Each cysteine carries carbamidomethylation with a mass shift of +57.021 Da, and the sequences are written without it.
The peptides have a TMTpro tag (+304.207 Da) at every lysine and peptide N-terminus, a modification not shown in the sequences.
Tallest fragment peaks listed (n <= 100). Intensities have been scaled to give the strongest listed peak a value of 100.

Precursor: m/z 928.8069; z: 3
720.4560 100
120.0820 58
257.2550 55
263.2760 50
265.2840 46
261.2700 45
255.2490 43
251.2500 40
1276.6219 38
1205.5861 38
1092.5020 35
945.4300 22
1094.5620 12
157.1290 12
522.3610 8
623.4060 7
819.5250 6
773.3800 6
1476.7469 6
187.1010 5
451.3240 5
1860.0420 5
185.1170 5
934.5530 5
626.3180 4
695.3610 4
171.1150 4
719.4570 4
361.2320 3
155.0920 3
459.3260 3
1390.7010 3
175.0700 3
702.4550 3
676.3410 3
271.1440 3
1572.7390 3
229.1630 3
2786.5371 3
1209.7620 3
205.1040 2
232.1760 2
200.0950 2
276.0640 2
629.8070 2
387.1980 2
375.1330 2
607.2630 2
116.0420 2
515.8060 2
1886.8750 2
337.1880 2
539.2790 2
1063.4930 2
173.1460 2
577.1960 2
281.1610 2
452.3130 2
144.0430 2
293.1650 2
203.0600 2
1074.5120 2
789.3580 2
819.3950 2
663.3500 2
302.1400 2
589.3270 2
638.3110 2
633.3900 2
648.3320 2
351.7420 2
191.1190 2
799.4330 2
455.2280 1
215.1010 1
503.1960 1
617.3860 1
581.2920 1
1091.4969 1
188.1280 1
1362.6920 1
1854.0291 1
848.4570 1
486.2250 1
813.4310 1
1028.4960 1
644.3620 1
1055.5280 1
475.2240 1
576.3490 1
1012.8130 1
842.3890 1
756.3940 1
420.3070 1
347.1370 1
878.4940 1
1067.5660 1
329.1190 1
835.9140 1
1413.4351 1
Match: M[Oxidation]SSFGDFIALSDVCDVPTAK - 0.99
Modifications: oxidation on M1 | Formula: C110[13C]14H196N24[15N]4O39S2 | Monoisotopic mass: 2783.4007 Da | Explained intensity: 46% | Cleavages seen: 15 of 19 | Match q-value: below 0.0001
Peak annotations: immonium F at 120.0820, int(SS) at 175.0700, int(DV) at 215.1010, int(CD) at 276.0640, int(DVC) at 375.1330, y1 at 451.3240, y2 at 522.3610, b2 at 539.2790, y3 at 623.4060, b3 at 626.3180, y4-18 at 702.4550, y4 at 720.4560, b4 at 773.3800, y5 at 819.5250, y6 at 934.5530, b6 at 945.4300, b7-64 at 1028.4960, b7 at 1092.5020, y7 at 1094.5620, b8 at 1205.5861, b9 at 1276.6219, b11 at 1476.7469

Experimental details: Source species: Cricetulus griseus. Sample conditions: run type: fraction series; strain: CHO-K1 GS; material: cells; extract: tryptic peptides, high pH reversed-phase fraction; fraction: fraction 3. The digest was prepared with trypsin. Data were collected on timsTOF Pro.